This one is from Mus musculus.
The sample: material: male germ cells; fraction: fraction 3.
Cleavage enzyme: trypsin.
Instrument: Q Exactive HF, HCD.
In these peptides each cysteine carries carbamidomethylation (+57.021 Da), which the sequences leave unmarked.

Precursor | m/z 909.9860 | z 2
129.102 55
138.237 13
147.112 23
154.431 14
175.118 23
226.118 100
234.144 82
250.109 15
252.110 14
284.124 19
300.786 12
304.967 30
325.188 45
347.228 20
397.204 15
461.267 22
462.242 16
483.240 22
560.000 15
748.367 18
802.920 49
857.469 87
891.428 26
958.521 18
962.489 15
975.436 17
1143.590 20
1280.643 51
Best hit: LTPQVHNATPGELNISK
Confidence in the match: very strong
Elemental formula: C79H131N23O26; Calculated monoisotopic mass: 1817.9636 Da; Matched intensity: 76%; Cleavages seen: 9 of 16; Organism: Mus musculus; Measured neutral mass: 1817.957 Da
Peak annotations: 147.112 [y1 +K], 234.144 [y2 +S], 347.228 [y3 +I], 461.267 [y4 +N], 857.469 [y8], 958.521 [y9 +T], 1143.590 [y11 +NA], 1280.643 [y12 +H], 802.920 [y15^2 +PQV], 962.489 [b9], 129.102 [y1-H2O], 226.118 [int. PQ], 252.110 [int. HN], 284.124 [int. PGE], 325.188 [int. PQV], 397.204 [int. PGEL], 462.242 [int. PQVH]